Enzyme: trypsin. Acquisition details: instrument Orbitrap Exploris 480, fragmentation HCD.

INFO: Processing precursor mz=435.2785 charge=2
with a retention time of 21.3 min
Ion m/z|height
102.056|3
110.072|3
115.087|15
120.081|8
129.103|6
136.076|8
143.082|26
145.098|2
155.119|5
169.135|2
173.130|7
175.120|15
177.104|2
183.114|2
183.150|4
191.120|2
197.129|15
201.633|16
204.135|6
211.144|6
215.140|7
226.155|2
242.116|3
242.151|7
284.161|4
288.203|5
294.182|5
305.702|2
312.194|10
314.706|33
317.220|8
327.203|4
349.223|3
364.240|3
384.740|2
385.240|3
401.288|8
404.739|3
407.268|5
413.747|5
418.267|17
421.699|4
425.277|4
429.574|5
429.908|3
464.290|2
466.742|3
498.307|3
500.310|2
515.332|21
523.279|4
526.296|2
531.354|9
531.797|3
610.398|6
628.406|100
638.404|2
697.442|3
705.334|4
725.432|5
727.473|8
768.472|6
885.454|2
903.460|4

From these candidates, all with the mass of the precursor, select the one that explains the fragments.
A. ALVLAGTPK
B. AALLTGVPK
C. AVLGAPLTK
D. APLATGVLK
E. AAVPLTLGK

E
Matched b and y ions stand at 0 for A, 3 for B, 0 for C, 0 for D and 10 for E.

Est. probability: 0.99
What each peak is: 204.135: y2; 317.220: y3; 418.267: y4; 531.354: y5; 628.406: y6; 314.706: y6 2+; 727.473: y7; 364.240: y7 2+; 143.082: b2; 242.151: b3; 129.103: y1-H2O; 610.398: y6-H2O; 305.702: y6-H2O 2+; 115.087: a2; 169.135: internal VP-CO; 183.150: internal PL-CO; 197.129: internal VP; 211.144: internal PL; 215.140: internal LT; 294.182: internal PLT-H2O; 312.194: internal PLT; 425.277: internal PLTL